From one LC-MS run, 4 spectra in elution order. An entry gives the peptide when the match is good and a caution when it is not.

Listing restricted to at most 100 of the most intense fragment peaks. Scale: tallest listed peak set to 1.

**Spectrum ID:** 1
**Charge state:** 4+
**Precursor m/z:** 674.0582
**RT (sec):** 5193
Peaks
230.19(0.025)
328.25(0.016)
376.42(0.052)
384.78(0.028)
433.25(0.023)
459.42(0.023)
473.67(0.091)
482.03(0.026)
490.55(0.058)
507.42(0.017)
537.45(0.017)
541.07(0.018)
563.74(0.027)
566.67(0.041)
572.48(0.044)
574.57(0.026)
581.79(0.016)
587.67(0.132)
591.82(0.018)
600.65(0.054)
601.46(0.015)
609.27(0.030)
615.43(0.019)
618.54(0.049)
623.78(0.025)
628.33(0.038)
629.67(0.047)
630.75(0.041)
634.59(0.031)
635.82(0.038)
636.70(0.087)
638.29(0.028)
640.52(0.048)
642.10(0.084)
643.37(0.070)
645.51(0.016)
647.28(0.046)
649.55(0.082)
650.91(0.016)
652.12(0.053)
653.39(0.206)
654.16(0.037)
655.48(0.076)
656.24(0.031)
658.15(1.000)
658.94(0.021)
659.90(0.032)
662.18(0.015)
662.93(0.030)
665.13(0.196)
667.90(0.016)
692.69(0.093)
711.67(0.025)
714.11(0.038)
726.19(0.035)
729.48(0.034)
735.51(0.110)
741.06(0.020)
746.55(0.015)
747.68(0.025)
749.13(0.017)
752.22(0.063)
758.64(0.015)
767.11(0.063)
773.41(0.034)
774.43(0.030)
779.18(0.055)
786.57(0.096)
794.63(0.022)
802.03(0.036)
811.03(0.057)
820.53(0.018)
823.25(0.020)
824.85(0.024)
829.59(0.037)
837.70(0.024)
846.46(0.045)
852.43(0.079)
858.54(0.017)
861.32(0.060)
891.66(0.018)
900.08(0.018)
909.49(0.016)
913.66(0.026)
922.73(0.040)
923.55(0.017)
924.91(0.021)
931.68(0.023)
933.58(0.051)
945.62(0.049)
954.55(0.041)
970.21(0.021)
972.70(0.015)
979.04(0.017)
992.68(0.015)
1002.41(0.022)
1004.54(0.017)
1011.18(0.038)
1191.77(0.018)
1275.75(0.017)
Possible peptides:
* [TMT6plex]-DNLTLWTSDM[Oxidation]QGDGEEQNK[TMT6plex], carrying a calcium ion in place of two protons (+37.947 Da) at an undetermined site, probability 90%
Taxon: Mus musculus; Precursor neutral mass: 2692.204 Da
Marked peaks: 786.57 b5; 636.70 y9^2; 655.48 b4-18; 490.55 y2; 811.03 y12^2; 376.42 y1; 933.58 y6; 618.54 y3; 572.48 b3; 1011.18 y15^2; 747.68 y4; 459.42 b2; 1275.75 b9

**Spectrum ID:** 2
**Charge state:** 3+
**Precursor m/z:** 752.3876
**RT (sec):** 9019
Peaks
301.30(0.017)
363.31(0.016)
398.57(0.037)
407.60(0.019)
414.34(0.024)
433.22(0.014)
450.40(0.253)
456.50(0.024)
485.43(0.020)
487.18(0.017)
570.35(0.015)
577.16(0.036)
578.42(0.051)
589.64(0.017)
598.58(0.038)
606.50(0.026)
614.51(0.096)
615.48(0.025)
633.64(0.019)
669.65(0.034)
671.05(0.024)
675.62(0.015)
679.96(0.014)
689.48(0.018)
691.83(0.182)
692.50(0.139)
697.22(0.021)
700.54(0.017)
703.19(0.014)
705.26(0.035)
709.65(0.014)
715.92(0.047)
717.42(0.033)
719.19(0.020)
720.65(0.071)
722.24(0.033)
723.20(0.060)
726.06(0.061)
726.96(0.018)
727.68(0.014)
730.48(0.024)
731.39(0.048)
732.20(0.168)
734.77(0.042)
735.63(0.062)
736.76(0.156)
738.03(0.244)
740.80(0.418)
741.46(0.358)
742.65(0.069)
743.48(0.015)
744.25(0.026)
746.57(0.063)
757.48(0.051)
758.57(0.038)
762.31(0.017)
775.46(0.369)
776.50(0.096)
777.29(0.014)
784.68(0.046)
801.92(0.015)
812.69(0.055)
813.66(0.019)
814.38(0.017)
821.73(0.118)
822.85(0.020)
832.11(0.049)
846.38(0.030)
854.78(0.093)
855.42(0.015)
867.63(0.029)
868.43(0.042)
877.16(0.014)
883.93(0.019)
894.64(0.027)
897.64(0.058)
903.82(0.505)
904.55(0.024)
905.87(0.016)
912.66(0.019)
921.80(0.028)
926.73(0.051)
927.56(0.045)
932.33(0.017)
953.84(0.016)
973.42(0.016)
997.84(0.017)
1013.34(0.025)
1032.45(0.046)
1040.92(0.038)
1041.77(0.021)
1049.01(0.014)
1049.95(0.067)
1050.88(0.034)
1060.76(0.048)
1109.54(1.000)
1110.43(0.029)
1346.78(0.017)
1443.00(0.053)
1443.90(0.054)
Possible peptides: no confident match
Precursor neutral mass: 2254.141 Da

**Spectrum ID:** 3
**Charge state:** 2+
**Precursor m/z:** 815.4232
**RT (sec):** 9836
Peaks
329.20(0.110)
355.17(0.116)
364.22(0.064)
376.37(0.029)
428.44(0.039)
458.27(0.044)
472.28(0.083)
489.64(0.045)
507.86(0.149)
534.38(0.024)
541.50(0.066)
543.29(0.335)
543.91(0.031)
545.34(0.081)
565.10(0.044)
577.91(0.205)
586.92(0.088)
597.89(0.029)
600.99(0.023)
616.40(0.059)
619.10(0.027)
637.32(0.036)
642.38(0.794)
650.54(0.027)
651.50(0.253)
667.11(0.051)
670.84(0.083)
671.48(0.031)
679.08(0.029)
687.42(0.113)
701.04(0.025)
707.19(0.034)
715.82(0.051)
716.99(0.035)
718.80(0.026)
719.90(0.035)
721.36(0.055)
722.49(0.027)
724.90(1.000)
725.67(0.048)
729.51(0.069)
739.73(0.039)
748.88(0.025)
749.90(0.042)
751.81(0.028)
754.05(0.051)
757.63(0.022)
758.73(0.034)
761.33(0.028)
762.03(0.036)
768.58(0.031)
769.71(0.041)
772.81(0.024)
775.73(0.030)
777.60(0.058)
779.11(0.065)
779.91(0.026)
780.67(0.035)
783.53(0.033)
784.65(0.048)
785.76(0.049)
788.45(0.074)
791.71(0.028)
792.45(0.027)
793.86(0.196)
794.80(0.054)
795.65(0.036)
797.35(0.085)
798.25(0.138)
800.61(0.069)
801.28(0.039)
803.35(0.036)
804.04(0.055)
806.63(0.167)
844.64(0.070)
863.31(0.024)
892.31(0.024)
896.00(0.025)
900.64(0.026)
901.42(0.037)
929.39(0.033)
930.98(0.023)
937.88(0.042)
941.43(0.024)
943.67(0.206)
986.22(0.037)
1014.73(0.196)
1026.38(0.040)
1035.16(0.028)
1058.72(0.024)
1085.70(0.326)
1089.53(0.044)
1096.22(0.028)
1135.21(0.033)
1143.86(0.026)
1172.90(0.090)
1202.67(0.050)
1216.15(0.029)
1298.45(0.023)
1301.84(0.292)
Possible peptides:
* [TMT6plex]-VVIGMDVAASEFY, probability 99%
Precursor neutral mass: 1628.832 Da; Residues the ladder does not order: V1-V2, G4-M5, F12-Y13
Marked peaks: 1085.70 b9; 1301.84 b11; 943.67 b7; 1014.73 b8; 806.63 prec-18^2; 687.42 y6; 329.20 y2 or b1; 1172.90 b10; 545.34 y4; 844.64 b6; 729.51 b5; 541.50 b3; 616.40 y5; 1202.67 y11; 1089.53 y10; 458.27 y3; 428.44 b2; 901.42 y8

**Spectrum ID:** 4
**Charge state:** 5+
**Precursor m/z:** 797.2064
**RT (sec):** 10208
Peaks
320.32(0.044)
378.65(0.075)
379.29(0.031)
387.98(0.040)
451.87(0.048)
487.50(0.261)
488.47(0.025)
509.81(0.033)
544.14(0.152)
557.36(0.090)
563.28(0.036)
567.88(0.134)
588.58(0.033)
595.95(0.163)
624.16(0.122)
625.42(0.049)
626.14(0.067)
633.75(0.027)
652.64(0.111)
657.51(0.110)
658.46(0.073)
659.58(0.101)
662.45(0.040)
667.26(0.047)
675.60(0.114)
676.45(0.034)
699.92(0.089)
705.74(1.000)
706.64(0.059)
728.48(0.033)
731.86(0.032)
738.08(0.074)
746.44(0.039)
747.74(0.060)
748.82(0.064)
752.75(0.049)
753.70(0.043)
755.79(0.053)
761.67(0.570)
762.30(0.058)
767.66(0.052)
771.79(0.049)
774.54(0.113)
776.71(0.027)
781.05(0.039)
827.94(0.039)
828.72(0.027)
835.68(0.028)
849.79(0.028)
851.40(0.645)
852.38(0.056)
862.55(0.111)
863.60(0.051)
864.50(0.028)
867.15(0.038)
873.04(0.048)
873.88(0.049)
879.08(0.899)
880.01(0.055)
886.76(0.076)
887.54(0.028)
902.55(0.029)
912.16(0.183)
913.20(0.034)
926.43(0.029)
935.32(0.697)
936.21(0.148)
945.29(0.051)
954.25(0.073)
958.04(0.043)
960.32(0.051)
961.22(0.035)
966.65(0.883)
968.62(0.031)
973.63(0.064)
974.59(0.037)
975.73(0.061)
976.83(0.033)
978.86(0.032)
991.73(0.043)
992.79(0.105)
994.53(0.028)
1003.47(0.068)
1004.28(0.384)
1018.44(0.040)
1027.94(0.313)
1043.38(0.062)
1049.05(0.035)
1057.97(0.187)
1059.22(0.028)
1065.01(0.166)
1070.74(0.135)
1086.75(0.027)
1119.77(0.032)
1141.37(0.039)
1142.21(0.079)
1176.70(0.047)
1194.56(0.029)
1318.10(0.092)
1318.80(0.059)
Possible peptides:
* [TMT6plex]-GSITSVQAIYVPADDLTDPAPATTFAHLDATTVLSR with a potassium ion in place of a proton (+37.956 Da) (unlocalised), probability 90%
Taxon: Mus musculus; Precursor neutral mass: 3980.996 Da
Marked peaks: 879.08 y25^3; 935.32 y18^2; 851.40 y16^2; 1004.28 y28^3; 1027.94 y29^3; 487.50 b3; 1057.97 b18^2; 912.16 y26^3; 544.14 b9^2; 624.16 y18^3; 675.60 b5; 774.54 b6; 862.55 y8; 657.51 b5-18; 992.79 y19^2; 659.58 y6-17; 1318.10 y25^2 or b24-18^2; 973.63 b8; 975.73 y9; 863.60 y8 M+1; 974.59 b8 M+1; 588.58 b4; 976.83 y9 M+1; 902.55 b7; 1086.75 b9

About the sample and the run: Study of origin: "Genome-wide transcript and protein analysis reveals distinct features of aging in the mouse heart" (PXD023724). Organism(s): Mus musculus. Experimental condition: strain: Diversity Outbred; material: heart; mixed in run: 10 mice of ages 6, 12 and 18 months, both sexes. The enzyme used for digestion was trypsin. Which instrument and fragmentation? Orbitrap Fusion and CID. Fragment tolerance: 0.5 m/z.